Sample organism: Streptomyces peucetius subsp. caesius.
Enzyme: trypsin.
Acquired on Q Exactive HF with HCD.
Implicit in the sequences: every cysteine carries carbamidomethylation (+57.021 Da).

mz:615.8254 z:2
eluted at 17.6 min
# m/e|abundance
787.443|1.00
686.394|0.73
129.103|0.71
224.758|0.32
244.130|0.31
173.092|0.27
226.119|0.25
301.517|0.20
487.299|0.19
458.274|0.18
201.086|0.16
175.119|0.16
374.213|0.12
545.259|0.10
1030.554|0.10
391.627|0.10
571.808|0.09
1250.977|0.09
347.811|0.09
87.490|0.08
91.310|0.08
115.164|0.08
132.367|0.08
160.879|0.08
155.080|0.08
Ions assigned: 175.119 (y1), 374.213 (y3), 487.299 (y4), 686.394 (y6), 787.443 (y7), 458.274 (y8²⁺), 1030.554 (y9), 201.086 (b2), 545.259 (b5), 173.092 (a2), 244.130 (DK internal)
Rank 1: AEDKTAQLQAR - confident
Mods: none | Formula: C50H87N17O19 | Theoretical neutral mass: 1229.6364 Da | Matched intensity: 59% | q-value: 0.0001 | Protein: PspA/IM30 family protein (OGH68_09520, A0ABY6I4D9) | Organism: Streptomyces peucetius | Observed mass: 1229.636 Da | Residues whose order the peaks leave open: A1-E2, A6-Q7, Q9-A10